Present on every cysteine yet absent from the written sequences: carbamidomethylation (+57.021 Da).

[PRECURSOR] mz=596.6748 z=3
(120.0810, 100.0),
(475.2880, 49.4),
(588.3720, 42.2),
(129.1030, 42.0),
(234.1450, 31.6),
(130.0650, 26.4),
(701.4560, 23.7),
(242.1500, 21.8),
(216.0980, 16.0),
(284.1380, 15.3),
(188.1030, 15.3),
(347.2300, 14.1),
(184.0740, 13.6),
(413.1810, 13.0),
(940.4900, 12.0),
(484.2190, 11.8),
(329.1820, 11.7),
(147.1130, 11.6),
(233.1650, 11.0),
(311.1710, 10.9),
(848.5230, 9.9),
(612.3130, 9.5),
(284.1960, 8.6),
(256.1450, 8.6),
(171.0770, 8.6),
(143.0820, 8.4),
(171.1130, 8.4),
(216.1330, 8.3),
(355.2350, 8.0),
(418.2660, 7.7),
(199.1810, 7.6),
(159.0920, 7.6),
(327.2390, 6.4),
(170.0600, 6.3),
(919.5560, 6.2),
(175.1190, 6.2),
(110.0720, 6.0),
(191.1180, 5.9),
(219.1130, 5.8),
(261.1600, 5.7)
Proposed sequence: NTLKPWEAFLLGALSK (confident, 99%)
Modifications: none; Elemental formula: C85H134N20O22; Calculated mass: 1786.9982 Da; Error: +2.5 ppm; Explained intensity: 85%; Protein: Peroxisomal adenine nucleotide transporter 1 (NCU00316, Q7RZP8); Residues the ladder does not order: N1-T2, K4-E7
Assignments:
147.1130: y1
234.1450: y2
347.2300: y3
418.2660: y4
475.2880: y5
588.3720: y6
701.4560: y7
848.5230: y8
919.5560: y9
216.0980: b2
329.1820: b3
940.4900: b8
129.1030: y1-H2O
216.1330: y2-H2O
311.1710: b3-H2O
188.1030: a2
171.1130: internal LG
191.1180: internal AF-CO
219.1130: internal AF
233.1650: internal FL-CO
242.1500: internal LGA
256.1450: internal PW-CO
261.1600: internal FL
284.1380: internal PW
284.1960: internal LLG
355.2350: internal LLGA
413.1810: internal PWE
484.2190: internal PWEA
120.0810: F immonium
159.0920: W immonium

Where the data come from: Sample species: Neurospora crassa. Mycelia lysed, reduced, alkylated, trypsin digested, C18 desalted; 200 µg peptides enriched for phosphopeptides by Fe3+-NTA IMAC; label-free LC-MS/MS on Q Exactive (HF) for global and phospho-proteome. Sample conditions: strain: FGSC 2489; genotype: wild type; medium: Vogel's salts, pre-grown on 2% sucrose; treatment: D-galacturonic acid + L-rhamnose; dose: 1 mM each; time: 2 minute. Proteins were subjected to digestion with trypsin.